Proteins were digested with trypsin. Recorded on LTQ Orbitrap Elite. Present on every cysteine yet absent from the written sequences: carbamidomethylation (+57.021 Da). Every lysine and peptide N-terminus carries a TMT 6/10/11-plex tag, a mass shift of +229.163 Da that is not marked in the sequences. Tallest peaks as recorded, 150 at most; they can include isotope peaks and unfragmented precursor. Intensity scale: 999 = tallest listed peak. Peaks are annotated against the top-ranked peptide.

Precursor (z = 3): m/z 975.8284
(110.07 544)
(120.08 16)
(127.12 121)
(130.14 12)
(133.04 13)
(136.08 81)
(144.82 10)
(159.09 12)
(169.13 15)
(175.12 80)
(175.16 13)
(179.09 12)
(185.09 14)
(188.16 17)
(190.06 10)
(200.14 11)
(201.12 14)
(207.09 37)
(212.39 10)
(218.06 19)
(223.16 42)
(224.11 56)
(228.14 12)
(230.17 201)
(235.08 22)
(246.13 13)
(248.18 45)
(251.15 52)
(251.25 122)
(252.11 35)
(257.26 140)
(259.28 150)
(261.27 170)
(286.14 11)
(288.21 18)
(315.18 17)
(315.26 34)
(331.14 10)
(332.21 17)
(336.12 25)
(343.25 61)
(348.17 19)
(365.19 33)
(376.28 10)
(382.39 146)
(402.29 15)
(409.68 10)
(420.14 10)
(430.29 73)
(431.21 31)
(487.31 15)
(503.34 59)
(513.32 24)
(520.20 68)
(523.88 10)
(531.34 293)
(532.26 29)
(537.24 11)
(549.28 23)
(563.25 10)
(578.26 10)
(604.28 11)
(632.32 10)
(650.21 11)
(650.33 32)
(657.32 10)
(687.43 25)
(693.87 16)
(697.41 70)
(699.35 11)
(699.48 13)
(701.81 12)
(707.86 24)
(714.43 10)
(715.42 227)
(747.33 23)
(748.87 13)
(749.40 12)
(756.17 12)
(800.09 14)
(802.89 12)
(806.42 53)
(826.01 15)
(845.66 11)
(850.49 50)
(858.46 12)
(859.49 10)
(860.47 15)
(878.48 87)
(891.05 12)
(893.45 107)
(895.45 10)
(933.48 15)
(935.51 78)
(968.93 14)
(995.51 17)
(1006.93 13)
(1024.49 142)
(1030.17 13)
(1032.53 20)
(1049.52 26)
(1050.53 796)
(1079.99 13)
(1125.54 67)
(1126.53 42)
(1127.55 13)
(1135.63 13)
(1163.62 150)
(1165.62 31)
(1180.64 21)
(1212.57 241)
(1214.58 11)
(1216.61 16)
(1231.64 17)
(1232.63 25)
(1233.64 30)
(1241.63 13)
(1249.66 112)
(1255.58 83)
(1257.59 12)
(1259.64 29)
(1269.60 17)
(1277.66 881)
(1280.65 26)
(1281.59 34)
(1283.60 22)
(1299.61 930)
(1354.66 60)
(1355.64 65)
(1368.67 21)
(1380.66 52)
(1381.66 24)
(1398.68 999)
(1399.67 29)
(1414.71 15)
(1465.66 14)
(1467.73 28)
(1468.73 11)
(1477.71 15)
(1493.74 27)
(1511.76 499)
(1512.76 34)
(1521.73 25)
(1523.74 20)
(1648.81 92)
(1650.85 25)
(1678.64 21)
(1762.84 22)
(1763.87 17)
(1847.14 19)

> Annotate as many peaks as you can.
110.07 = immonium H, 127.12 = reporter ion, 130.14 = reporter ion, 133.04 = immonium C(cam), 136.08 = immonium Y, 175.12 = y1, 185.09 = internal-PS, 200.14 = internal-LN-CO, 201.12 = internal-VT, 223.16 = internal-HL-CO, 224.11 = internal-NH-CO, 228.14 = internal-LN, 230.17 = cleaved tag, 251.15 = internal-HL, 252.11 = internal-NH, 286.14 = internal-STP, 288.21 = y2, 315.26 = a1, 336.12 = internal-YGD, 343.25 = b1, 365.19 = internal-LNH, 402.29 = a2, 430.29 = b2, 431.21 = y3-NH3, 503.34 = a3, 513.32 = b3-H2O, 520.20 = internal-PSYGD, 531.34 = b3, 532.26 = y4-NH3, 549.28 = y4, 632.32 = y5-H2O, 650.33 = y5, 687.43 = a5, 697.41 = b5-H2O, 699.35 = b11-NH3^2, 707.86 = b11^2, 715.42 = b5, 749.40 = y6, 806.42 = y7, 850.49 = a6, 860.47 = b6-H2O, 878.48 = b6, 893.45 = y8, 935.51 = b7, 1024.49 = y9, 1032.53 = b8-H2O, 1050.53 = b8, 1125.54 = y10, 1163.62 = b9, 1212.57 = y11, 1249.66 = a10, 1259.64 = b10-H2O, 1277.66 = b10, 1281.59 = y12-H2O, 1283.60 = y24-NH3^2, 1299.61 = y12, 1380.66 = y13-H2O, 1381.66 = y13-H2O 13C, 1398.68 = y13, 1399.67 = y13 13C, 1414.71 = b11, 1493.74 = y14-H2O, 1511.76 = y14, 1512.76 = y14 13C, 1648.81 = y15, 1762.84 = y16

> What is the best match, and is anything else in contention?
LSTPSYGDLNHLVSSTMSGVTTCLR
Estimated confidence: 0.99
Other possibilities: none found

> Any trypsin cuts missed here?
It has none.

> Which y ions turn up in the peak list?
y1, y2, y4, y5, y6, y7, y8, y9, y10, y11, y12, y13, y14, y15 and y16.

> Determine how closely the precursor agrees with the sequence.
Compared with the calculated m/z (975.8264), the error amounts to +2.0 ppm.

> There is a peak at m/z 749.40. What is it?
The identity of the m/z 749.40 peak is y6: the last 6 residues (VTTCLR), charge 1+.